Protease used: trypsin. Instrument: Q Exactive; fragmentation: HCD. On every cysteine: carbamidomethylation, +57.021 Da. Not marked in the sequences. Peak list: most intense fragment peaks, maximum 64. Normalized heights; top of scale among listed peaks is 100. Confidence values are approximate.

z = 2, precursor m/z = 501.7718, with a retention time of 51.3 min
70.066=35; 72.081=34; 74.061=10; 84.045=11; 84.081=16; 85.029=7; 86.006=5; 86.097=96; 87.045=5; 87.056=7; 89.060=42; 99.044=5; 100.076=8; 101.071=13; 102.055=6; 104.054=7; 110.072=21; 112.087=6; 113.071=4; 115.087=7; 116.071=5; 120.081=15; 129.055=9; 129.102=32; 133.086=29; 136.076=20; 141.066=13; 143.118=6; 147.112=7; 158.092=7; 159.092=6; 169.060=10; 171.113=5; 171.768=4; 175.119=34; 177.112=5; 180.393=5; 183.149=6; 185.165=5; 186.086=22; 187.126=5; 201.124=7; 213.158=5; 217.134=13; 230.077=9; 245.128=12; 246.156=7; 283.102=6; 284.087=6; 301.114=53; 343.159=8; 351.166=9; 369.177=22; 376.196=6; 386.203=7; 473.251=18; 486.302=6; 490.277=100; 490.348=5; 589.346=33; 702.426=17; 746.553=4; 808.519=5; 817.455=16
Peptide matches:
1) ANDLVPFAR - almost certain
Modifications: none
Elemental formula: C45H71N13O13
Mass error: -0.4 ppm
Matched intensity: 60%
Cleavages seen: 6 of 8
Neutral mass: 1001.529 Da
Stretches of unproven order: A1-N2, P6-F7
Peak assignments:
- 175.119: y1
- 246.156: y2
- 490.277: y4
- 589.346: y5
- 702.426: y6
- 817.455: y7
- 186.086: b2
- 301.114: b3
- 376.196: y3-NH3
- 473.251: y4-NH3
- 169.060: b2-NH3
- 283.102: b3-H2O
- 284.087: b3-NH3
- 158.092: a2
- 185.165: internal LV-CO
- 213.158: internal LV
- 217.134: internal PF-CO
- 230.077: internal ND
- 245.128: internal PF
- 343.159: internal NDL
- 70.066: imm P
- 72.081: imm V
- 86.097: imm L/I
- 87.056: imm N
- 112.087: imm R-NH3
- 120.081: imm F